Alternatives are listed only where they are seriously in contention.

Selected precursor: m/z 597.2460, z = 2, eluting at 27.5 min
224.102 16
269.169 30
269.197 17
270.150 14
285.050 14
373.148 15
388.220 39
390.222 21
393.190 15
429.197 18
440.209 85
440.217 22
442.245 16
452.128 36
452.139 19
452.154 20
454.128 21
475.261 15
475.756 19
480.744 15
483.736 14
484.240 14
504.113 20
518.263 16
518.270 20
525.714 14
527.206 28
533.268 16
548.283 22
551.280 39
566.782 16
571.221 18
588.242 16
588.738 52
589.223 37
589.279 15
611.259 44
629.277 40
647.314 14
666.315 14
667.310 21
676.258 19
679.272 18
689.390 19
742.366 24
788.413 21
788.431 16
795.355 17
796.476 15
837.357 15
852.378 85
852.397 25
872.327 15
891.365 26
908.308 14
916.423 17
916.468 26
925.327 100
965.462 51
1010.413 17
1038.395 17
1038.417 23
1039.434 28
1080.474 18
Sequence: Y[Phospho]AHLNMDLH (99%)
PTMs: phosphorylation on Y1
Formula: C49H73N14O17PS
Calculated mass: 1192.4736 Da
Precursor mass error: +3.2 ppm
Intensity explained: 29%
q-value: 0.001
Neutral mass: 1192.477 Da
Annotation: {"y7++": 440.209, "b3+": 452.128, "p-H2O++": 588.242, "p-NH3++": 588.738, "y5-H2O+": 611.259, "y5+": 629.277, "b5+": 679.272, "y6+": 742.366, "b7-NH3+": 908.308, "b7+": 925.327, "b8+": 1038.417}

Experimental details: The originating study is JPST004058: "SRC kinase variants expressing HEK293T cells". Species of origin: Homo sapiens. Sample conditions: strain: HEK293T; material: cell lysate; extract: TiO2 phosphopeptide enrichment. Protease for the digest: trypsin.